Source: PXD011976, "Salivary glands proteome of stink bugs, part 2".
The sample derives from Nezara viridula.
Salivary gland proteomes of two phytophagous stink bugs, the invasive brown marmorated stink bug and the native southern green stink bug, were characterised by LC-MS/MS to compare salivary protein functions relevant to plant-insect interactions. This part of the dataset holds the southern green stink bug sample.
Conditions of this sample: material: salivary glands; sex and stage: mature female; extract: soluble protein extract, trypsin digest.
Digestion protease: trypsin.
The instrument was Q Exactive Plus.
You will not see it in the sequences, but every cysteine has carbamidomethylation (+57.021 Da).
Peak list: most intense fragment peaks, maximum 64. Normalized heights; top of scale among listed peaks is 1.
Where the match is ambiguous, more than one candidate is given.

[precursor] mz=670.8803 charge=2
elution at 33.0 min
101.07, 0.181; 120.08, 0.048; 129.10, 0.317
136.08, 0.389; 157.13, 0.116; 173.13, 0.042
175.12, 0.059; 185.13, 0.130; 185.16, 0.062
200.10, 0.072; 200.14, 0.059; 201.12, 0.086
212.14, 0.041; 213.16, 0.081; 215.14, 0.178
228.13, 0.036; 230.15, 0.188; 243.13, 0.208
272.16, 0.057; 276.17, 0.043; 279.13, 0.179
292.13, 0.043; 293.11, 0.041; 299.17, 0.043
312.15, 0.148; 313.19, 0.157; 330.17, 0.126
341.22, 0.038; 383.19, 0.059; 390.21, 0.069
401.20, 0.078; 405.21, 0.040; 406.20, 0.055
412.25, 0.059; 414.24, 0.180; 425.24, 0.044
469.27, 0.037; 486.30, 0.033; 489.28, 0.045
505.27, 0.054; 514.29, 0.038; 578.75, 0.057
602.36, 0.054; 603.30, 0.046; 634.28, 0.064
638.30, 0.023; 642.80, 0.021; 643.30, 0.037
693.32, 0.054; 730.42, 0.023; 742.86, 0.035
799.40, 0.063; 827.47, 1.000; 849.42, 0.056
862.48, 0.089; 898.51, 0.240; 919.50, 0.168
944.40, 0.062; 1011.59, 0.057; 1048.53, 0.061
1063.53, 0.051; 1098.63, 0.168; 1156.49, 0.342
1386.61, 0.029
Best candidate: LESLAPQLVSAGR
How sure: firm
Precursor error: +0.1 ppm
Bonds covered: 9 of 12
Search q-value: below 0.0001
Protein match: Vinculin (NEZAVI_LOCUS1049, A0A9P0GZY2)
Species: Nezara viridula
Precursor neutral mass: 1339.746 Da
Order not shown by the fragments: L1-E2, S10-G12
Fragment annotation:
101.07, 0.181 [imm Q]; 120.08, 0.048 [none]; 129.10, 0.317 [none]
136.08, 0.389 [none]; 157.13, 0.116 [none]; 173.13, 0.042 [none]
175.12, 0.059 [y1]; 185.13, 0.130 [none]; 185.16, 0.062 [none]
200.10, 0.072 [none]; 200.14, 0.059 [none]; 201.12, 0.086 [none]
212.14, 0.041 [none]; 213.16, 0.081 [none]; 215.14, 0.178 [a2]
228.13, 0.036 [none]; 230.15, 0.188 [none]; 243.13, 0.208 [b2]
272.16, 0.057 [int(SLA)]; 276.17, 0.043 [none]; 279.13, 0.179 [none]
292.13, 0.043 [none]; 293.11, 0.041 [none]; 299.17, 0.043 [none]
312.15, 0.148 [b3-H2O]; 313.19, 0.157 [none]; 330.17, 0.126 [b3]
341.22, 0.038 [int(QLV)]; 383.19, 0.059 [none]; 390.21, 0.069 [y4]
401.20, 0.078 [int(ESLA)]; 405.21, 0.040 [none]; 406.20, 0.055 [none]
412.25, 0.059 [none]; 414.24, 0.180 [y8++]; 425.24, 0.044 [b4-H2O]
469.27, 0.037 [none]; 486.30, 0.033 [none]; 489.28, 0.045 [y5]
505.27, 0.054 [none]; 514.29, 0.038 [b5]; 578.75, 0.057 [none]
602.36, 0.054 [y6]; 603.30, 0.046 [none]; 634.28, 0.064 [none]
638.30, 0.023 [none]; 642.80, 0.021 [none]; 643.30, 0.037 [none]
693.32, 0.054 [none]; 730.42, 0.023 [y7]; 742.86, 0.035 [none]
799.40, 0.063 [none]; 827.47, 1.000 [y8]; 849.42, 0.056 [none]
862.48, 0.089 [none]; 898.51, 0.240 [y9]; 919.50, 0.168 [none]
944.40, 0.062 [none]; 1011.59, 0.057 [y10]; 1048.53, 0.061 [none]
1063.53, 0.051 [none]; 1098.63, 0.168 [y11]; 1156.49, 0.342 [none]
1386.61, 0.029 [none]